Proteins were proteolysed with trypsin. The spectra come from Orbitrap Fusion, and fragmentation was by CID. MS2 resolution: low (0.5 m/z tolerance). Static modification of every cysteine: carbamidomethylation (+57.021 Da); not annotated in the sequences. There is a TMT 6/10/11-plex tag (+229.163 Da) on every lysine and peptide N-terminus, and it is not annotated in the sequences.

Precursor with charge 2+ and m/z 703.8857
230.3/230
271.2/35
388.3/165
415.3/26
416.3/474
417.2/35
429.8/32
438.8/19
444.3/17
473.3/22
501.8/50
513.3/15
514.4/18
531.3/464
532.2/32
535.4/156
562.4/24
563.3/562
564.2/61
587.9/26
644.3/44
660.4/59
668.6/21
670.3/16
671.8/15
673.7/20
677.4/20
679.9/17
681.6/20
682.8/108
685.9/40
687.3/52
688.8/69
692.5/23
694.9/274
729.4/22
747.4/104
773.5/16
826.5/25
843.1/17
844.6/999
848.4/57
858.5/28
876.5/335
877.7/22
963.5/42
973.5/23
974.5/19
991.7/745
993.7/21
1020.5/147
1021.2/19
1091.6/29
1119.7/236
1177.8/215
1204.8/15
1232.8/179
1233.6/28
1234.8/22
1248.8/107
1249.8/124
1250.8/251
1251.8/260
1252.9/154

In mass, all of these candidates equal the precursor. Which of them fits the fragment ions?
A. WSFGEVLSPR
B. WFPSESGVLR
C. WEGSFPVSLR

Candidate B: WFPSESGVLR.

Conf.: near certain, 99%
Peak annotations: 271.2 y2-NH3; 388.3 a1; 416.3 b1; 417.2 b1 13C; 444.3 y4; 531.3 y5; 532.2 y5 13C; 535.4 a2; 563.3 b2; 564.2 b2 13C; 694.9 precursor-H2O++; 747.4 y7 or b4; 826.5 y8-H2O; 844.6 y8; 848.4 a5; 858.5 b5-H2O; 876.5 b5; 877.7 b5 13C; 963.5 b6; 973.5 y9-H2O; 991.7 y9; 1020.5 b7; 1091.6 a8; 1119.7 b8; 1232.8 b9; 1233.6 b9 13C